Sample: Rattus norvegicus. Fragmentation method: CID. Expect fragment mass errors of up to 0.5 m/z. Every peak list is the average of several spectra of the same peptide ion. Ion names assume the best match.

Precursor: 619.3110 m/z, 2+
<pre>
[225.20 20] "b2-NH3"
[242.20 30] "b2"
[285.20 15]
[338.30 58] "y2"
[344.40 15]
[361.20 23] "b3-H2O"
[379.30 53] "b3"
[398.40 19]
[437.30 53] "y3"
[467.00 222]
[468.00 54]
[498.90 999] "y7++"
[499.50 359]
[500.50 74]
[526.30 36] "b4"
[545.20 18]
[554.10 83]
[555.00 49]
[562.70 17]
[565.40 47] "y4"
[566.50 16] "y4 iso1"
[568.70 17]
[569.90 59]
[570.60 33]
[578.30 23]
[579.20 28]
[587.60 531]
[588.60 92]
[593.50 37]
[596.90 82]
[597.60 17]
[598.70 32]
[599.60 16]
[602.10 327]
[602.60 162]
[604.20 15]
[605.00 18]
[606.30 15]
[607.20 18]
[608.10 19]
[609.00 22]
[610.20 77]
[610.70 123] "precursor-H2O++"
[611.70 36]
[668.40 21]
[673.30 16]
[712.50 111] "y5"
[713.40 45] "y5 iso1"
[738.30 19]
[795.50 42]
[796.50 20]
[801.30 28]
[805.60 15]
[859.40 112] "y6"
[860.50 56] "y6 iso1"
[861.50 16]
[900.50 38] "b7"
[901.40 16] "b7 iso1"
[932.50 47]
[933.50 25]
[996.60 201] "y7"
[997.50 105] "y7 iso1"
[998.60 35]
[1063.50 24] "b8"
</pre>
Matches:
* LQHM[Oxidation]FQVYR (confident)
Modifications: oxidation on M4
Monoisotopic mass: 1236.6074 Da
Cleavages seen: 7 of 8
Taxon: Rattus norvegicus
Stretches of unproven order: L1-Q2